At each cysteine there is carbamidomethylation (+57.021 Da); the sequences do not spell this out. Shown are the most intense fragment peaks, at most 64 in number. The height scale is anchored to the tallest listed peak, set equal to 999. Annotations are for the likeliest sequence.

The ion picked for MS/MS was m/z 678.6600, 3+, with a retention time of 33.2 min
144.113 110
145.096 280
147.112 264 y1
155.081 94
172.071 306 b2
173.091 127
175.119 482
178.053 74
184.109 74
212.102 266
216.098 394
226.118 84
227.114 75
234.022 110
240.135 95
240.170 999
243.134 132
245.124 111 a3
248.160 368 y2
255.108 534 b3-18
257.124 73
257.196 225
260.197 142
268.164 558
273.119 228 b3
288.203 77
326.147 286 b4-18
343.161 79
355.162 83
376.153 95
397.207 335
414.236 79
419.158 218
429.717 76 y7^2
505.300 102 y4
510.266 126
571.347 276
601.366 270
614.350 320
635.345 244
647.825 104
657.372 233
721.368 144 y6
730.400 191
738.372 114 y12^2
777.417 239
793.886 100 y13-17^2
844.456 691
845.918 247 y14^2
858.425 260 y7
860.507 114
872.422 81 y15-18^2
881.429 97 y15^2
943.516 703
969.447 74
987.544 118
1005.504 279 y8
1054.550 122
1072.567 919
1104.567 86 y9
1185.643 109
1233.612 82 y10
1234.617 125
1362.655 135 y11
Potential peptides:
#1 [Carbamyl]-GATASQLEEVFHSEKETK, very likely
PTMs: carbamylation on the N-terminus
Calculated mass: 2032.9702 Da
Error: -5.9 ppm
Intensity explained: 27%

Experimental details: The sample under study is from Homo sapiens. Experimental condition: material: lung tissue; clinical group: lung squamous cell carcinoma tumor; method: label-free LC-MS/MS, Q Exactive, basic reversed-phase fractionation; fraction: bRPLC fraction 07. Peptides were produced with trypsin as the protease. Fragmentation technique: HCD.